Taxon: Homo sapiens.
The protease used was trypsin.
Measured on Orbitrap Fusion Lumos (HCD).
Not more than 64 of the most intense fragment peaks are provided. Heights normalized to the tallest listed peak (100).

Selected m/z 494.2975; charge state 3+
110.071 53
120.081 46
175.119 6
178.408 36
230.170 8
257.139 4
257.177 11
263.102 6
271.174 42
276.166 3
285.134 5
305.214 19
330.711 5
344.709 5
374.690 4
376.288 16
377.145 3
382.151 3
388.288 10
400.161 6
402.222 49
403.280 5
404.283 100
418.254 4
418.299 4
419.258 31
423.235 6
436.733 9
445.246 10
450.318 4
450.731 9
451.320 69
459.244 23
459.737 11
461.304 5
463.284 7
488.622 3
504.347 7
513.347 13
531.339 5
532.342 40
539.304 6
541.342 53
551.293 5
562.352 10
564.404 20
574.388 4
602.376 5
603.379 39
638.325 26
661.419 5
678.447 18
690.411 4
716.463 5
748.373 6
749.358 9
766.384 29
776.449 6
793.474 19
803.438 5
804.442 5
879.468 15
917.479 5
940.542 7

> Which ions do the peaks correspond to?
451.320 = y1 +K[TMTpro]; 564.404 = y2 +L; 678.447 = y3 +N; 793.474 = y4 +D; 940.542 = y5 +F; 539.304 = y6(2+) +H; 404.283 = b1 +[TMTpro]-V; 541.342 = b2 +H; 271.174 = b2(2+); 344.709 = b3(2+) +F; 803.438 = b4 +D; 402.222 = b4(2+); 917.479 = b5 +N; 459.244 = b5(2+); 661.419 = y3-17; 776.449 = y4-17; 450.731 = b5-17(2+); 376.288 = a1; 513.347 = a2; 488.622 = parent-17(3+); 257.139 = int(HF-28); 263.102 = int(FD); 285.134 = int(HF); 377.145 = int(FDN); 400.161 = int(HFD); 110.071 = Imm-H; 120.081 = Imm-F; 305.214 = tag ion; 804.442 = b4 iso1

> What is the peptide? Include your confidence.
[TMTpro]-VHFDNLK[TMTpro] (99%)

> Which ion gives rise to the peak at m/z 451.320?
The signal at m/z 451.320 corresponds to y1, namely the last residue (K), charge 1+.

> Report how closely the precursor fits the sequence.
The expected m/z is 494.2971, making the error +0.8 ppm.